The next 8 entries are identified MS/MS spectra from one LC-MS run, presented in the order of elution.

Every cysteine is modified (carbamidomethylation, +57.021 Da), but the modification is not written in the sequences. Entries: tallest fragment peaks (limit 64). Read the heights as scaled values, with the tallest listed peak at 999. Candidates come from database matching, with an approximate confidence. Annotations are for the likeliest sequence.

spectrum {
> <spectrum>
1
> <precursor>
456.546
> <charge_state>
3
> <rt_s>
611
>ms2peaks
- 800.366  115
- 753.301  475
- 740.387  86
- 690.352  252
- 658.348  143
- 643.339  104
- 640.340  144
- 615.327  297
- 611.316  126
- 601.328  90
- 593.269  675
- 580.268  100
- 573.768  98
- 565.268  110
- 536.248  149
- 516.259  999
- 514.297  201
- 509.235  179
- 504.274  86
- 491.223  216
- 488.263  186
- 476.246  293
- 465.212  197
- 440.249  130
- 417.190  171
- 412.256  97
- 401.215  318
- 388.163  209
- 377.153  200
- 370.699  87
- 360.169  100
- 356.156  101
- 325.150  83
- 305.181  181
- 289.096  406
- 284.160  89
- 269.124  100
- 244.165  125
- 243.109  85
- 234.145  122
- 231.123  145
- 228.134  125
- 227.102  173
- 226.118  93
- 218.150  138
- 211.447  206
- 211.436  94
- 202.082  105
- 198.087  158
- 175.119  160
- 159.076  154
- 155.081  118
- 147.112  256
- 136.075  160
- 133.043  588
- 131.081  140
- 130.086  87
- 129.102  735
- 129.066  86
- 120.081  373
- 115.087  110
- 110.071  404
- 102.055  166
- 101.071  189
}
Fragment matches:
  147.112 y1
  218.150 y2
  305.181 y3
  465.212 y4
  536.248 y5
  593.269 y6
  753.301 y7
  377.153 y7++
  417.190 b4
  516.259 b5
  615.327 b6
  129.102 y1-H2O
  130.086 y1-NH3
  488.263 a5
  228.134 internal GAV
  289.096 internal CGA
  388.163 internal CGAV
  133.043 immonium C(cam)
Proposed peptide: KCGAVVCGACSAK
Match probability: 99%

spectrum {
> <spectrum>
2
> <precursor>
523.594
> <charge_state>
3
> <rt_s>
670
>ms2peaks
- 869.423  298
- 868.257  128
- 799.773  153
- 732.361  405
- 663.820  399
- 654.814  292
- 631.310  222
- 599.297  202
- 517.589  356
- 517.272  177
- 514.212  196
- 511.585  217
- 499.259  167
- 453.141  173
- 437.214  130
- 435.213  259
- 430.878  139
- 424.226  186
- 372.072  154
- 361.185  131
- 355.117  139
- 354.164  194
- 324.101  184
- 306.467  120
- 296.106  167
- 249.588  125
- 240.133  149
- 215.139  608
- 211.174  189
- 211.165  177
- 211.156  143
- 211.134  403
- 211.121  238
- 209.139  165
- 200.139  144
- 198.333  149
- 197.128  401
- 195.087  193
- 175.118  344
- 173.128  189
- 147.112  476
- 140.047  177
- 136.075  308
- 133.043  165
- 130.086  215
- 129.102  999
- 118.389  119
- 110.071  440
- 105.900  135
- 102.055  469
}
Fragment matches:
  175.118 y1
  517.272 y4
  631.310 y5
  732.361 y6
  869.423 y7
  435.213 y7++
  499.259 y8++
  599.297 y10++
  663.820 y11++
  654.814 y11-H2O++
  354.164 b3-H2O
  102.055 a1
  215.139 a2
  517.589 precursor-H2O+++
  110.071 immonium H
Proposed peptide: ELEAEKHTNEVNR
Match probability: 99%

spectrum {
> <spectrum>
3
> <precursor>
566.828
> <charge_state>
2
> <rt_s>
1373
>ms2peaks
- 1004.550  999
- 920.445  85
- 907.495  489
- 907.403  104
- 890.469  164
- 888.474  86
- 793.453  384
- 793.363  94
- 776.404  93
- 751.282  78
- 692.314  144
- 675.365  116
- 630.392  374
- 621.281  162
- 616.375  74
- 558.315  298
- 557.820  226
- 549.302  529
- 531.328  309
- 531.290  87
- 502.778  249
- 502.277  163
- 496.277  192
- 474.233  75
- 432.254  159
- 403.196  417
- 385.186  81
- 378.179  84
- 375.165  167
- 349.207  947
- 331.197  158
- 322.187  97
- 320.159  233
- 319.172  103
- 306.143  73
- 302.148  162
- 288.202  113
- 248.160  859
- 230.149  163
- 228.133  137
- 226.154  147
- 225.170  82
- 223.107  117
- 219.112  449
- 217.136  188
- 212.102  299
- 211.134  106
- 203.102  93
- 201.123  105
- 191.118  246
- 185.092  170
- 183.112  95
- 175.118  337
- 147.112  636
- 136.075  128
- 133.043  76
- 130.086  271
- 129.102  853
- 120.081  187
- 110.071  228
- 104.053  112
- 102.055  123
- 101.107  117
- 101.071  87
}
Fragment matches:
  175.118 y1
  319.172 y3
  432.254 y4
  531.328 y5
  630.392 y6
  793.453 y7
  907.495 y8
  1004.550 y9
  502.778 y9++
  226.154 b2
  302.148 y3-NH3
  890.469 y8-NH3
  322.187 b3-H2O
  101.107 a1
  557.820 precursor-H2O++
  558.315 precursor-NH3++
  375.165 internal PNY
  474.233 internal PNYV
  136.075 immonium Y
Proposed peptide: KPNYVVIGSR
Match probability: 99%

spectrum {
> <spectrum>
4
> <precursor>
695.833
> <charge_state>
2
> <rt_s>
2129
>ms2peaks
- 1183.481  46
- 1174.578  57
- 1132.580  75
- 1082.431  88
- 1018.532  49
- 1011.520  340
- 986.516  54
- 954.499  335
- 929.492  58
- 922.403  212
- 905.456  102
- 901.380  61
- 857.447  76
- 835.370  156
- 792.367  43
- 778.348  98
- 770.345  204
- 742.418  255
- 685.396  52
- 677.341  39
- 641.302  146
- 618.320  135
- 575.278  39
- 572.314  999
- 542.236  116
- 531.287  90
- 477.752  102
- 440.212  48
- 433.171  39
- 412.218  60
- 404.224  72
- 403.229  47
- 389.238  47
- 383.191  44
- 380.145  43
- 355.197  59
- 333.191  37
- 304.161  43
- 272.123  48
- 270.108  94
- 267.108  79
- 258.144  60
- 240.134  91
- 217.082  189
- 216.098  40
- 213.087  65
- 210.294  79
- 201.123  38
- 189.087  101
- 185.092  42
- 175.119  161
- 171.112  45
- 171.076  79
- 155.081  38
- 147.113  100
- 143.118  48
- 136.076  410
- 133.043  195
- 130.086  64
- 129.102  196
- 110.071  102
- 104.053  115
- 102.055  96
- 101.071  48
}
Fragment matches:
  175.119 y1
  404.224 y4
  572.314 y6
  685.396 y7
  742.418 y8
  857.447 y9
  954.499 y10
  477.752 y10++
  1011.520 y11
  1174.578 y12
  217.082 b2
  380.145 b3
  189.087 a2
  143.118 internal GL-CO
  155.081 internal GP
  171.112 internal GL
  185.092 internal PD-CO
  213.087 internal PD
  270.108 internal GPD
  383.191 internal PDGL
  433.171 internal DYGP
  136.076 immonium Y
Proposed peptide: TDYGPDGLPAGATR
Match probability: 99%

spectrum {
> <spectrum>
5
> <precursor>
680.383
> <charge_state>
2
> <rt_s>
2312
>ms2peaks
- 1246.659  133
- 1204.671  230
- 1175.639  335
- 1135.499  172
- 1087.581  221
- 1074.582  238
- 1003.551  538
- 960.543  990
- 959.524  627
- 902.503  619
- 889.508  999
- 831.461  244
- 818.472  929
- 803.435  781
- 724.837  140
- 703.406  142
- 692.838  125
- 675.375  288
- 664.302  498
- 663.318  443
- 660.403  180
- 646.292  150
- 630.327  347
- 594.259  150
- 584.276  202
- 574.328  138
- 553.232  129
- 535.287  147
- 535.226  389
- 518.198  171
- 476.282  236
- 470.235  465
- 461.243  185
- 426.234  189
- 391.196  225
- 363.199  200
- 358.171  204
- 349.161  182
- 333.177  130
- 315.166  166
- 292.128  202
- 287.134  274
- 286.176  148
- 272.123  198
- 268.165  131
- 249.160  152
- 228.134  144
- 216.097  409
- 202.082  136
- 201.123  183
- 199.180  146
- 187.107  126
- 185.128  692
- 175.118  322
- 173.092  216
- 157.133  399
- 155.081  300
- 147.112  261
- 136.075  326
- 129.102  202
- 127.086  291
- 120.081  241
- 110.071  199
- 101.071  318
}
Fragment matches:
  175.118 y1
  660.403 y6
  818.472 y8
  889.508 y9
  960.543 y10
  1175.639 y12
  185.128 b2
  157.133 a2
  287.134 internal ASQ
  358.171 internal ASQA
  101.071 immonium Q
Proposed peptide: LASQAAGTTLSAIR
Match probability: 99%

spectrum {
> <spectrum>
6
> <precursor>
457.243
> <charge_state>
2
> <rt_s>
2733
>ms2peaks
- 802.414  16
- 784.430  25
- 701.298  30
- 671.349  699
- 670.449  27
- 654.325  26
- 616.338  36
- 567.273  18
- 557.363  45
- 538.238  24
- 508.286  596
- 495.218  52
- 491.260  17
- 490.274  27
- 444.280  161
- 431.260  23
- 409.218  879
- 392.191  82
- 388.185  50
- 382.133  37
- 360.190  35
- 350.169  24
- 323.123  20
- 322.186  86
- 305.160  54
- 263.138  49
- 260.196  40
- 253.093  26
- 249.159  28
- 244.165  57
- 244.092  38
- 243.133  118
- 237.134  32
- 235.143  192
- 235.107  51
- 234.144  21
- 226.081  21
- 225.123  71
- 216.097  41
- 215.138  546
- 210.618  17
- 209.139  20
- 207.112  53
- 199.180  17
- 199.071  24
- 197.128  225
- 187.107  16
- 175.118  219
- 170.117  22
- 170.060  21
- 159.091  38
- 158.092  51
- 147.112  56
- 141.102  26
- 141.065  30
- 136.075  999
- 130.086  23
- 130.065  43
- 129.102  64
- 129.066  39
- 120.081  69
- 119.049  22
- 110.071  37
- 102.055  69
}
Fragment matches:
  175.118 y1
  322.186 y2
  409.218 y3
  508.286 y4
  671.349 y5
  784.430 y6
  243.133 b2
  158.092 y1-NH3
  305.160 y2-NH3
  392.191 y3-NH3
  490.274 y4-H2O
  491.260 y4-NH3
  654.325 y5-NH3
  225.123 b2-H2O
  388.185 b3-H2O
  102.055 a1
  215.138 a2
  187.107 internal VS
  207.112 internal SF-CO
  235.107 internal SF
  235.143 internal YV-CO
  263.138 internal YV
  350.169 internal YVS
  120.081 immonium F
  136.075 immonium Y
Proposed peptide: ELYVSFR
Match probability: 99%

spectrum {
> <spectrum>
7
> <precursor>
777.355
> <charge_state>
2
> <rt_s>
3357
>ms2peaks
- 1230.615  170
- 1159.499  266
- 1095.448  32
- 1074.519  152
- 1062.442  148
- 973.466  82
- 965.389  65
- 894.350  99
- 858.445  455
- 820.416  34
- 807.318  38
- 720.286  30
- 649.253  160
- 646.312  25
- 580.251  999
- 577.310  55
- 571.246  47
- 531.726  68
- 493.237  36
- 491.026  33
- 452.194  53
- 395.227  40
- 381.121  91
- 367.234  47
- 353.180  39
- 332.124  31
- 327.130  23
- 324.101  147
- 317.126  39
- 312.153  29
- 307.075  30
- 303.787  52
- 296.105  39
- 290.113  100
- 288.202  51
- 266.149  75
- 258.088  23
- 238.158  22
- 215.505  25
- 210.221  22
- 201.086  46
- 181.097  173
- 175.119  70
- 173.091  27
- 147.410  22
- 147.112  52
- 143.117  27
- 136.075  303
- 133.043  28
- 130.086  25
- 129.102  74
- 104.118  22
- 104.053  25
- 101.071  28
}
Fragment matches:
  175.119 y1
  288.202 y2
  858.445 y7
  973.466 y8
  1074.519 y9
  1230.615 y11
  324.101 b2
  381.121 b3
  296.105 a2
  317.126 internal CGV
  571.246 internal PSWAE
  133.043 immonium C(cam)
  136.075 immonium Y
Proposed peptide: YCGVTDPSWAELR
Match probability: 99%

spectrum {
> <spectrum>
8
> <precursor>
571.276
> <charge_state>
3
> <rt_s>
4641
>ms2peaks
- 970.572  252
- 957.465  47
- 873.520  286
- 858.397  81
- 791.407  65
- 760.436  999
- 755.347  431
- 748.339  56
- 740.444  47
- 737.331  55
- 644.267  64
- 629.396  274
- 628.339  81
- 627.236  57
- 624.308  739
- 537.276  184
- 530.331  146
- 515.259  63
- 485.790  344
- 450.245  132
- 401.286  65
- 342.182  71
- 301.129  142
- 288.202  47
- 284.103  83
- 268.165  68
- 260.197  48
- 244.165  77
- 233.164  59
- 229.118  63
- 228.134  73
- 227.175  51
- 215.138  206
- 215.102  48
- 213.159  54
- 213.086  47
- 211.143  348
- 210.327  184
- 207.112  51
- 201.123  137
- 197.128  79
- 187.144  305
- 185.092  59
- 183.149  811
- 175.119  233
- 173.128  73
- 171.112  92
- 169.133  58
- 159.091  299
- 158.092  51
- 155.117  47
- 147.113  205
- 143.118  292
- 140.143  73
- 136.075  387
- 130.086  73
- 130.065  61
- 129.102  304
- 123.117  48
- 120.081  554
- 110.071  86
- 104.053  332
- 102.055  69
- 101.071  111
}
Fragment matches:
  175.119 y1
  450.245 y3
  537.276 y4
  624.308 y5
  755.347 y6
  215.138 b2
  515.259 b4
  628.339 b5
  858.397 b7
  957.465 b8
  158.092 y1-NH3
  737.331 y6-H2O
  197.128 b2-H2O
  187.144 a2
  101.071 immonium Q
  104.053 immonium M
  120.081 immonium F
  159.091 immonium W
Proposed peptide: TLWNLDDVMSSFQR
Match probability: 99%

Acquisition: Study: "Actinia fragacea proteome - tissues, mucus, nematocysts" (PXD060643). Material from Actinia fragacea was analysed. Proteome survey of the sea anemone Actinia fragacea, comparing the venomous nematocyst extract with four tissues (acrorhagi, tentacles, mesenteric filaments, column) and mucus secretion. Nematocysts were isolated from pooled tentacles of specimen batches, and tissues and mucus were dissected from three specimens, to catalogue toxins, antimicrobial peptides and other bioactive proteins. Sample conditions: material: nematocysts; extract: SDT buffer protein extract, trypsin digest. The digestion used trypsin. Source instrument: Q Exactive HF.